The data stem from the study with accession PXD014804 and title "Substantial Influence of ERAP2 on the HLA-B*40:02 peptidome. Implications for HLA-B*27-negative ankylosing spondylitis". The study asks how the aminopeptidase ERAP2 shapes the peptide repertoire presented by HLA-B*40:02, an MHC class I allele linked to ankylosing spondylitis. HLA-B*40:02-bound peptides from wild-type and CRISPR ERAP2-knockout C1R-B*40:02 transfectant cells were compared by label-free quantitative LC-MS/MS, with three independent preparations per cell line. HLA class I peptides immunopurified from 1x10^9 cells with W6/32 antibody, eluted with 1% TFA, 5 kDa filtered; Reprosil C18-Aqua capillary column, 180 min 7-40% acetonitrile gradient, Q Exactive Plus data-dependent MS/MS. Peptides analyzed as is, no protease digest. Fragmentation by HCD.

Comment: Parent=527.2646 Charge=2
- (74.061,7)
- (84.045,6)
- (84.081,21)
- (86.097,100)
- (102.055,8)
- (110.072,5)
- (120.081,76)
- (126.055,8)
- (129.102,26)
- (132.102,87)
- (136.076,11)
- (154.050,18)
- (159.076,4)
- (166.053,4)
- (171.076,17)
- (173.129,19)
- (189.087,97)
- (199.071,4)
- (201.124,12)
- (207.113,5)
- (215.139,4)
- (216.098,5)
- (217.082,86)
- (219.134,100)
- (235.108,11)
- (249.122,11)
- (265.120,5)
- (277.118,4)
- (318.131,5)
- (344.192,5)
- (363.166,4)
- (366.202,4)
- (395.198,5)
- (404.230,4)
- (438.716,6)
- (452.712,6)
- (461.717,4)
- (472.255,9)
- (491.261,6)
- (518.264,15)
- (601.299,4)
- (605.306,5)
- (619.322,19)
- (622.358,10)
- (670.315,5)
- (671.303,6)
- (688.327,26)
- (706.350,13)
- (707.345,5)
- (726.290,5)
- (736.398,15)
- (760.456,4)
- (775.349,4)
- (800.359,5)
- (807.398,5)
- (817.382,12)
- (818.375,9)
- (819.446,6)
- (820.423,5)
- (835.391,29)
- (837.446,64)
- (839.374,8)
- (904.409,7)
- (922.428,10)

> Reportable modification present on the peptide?
No reportable modification.

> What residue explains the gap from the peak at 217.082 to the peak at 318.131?
The interval measures 101.049 and matches threonine (T), residue mass 101.048.

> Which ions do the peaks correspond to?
[(132.102, "y1+ +L"), (219.134, "y2+ +S"), (366.202, "y3+ +F"), (622.358, "y6+ +KGA"), (736.398, "y7+ +N"), (837.446, "y8+ +T"), (217.082, "b2+ +SE"), (318.131, "b3+ +T"), (688.327, "b7+"), (835.391, "b8+ +F"), (922.428, "b9+ +S"), (461.717, "b9++"), (201.124, "y2-H2O+"), (820.423, "y8-NH3+"), (199.071, "b2-H2O+"), (670.315, "b7-H2O+"), (671.303, "b7-NH3+"), (817.382, "b8-H2O+"), (818.375, "b8-NH3+"), (904.409, "b9-H2O+"), (452.712, "b9-H2O++"), (189.087, "a2+"), (807.398, "a8+"), (518.264, "parent-H2O++"), (207.113, "int FS-CO"), (216.098, "int TN"), (235.108, "int FS"), (344.192, "int TNK"), (363.166, "int GAFS"), (404.230, "int KGAF"), (74.061, "immonium T"), (84.045, "immonium E-H2O"), (84.081, "immonium K-NH3"), (86.097, "immonium L/I"), (102.055, "immonium E"), (120.081, "immonium F")]

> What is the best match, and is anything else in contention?
SETNKGAFSL (confidence 0.99)

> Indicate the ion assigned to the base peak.
The peak at m/z 219.134 comes from y2+, that is, the last 2 residues (SL), charge 1+.

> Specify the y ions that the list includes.
y1, y2, y3, y6, y7 and y8.

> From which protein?
Tyrosine-protein kinase Blk (BLK, P51451), residues 153 to 162.

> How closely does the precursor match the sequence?
Using the theoretical m/z of 527.2642, one obtains an error of +0.8 ppm.